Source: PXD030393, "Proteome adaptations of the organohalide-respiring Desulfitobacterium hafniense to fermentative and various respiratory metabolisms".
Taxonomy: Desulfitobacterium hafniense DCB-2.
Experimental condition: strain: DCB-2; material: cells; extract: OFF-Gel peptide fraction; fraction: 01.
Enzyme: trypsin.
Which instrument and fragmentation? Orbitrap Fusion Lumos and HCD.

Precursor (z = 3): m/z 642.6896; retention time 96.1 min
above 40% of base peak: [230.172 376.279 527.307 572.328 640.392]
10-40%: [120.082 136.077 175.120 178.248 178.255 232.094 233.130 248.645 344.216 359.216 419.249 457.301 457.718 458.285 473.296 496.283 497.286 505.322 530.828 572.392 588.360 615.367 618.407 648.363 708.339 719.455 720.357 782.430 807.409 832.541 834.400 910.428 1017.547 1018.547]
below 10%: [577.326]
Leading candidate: [+229.1629]-GDW[+3.9949]QNPYLTLEK[+229.1629]
Certainty: probable
Modifications: a TMT 6/10/11-plex tag on the N-terminus, oxidation to kynurenine on W3 and a TMT 6/10/11-plex tag on K12; Elemental formula: C82[13C]8H138N18[15N]2O26; Calculated mass: 1925.0300 Da; Error: +8.8 ppm; Intensity explained: 35%; Organism: Desulfitobacterium hafniense; Order not shown by the fragments: G1-Q4, P6-Y7
Marked peaks: 230.172 (whole tag), 376.279 (y1), 136.077 (imm(Y)), 505.322 (y2), 834.400 (b5), 719.455 (y4), 720.357 (b4), 618.407 (y3), 832.541 (y5)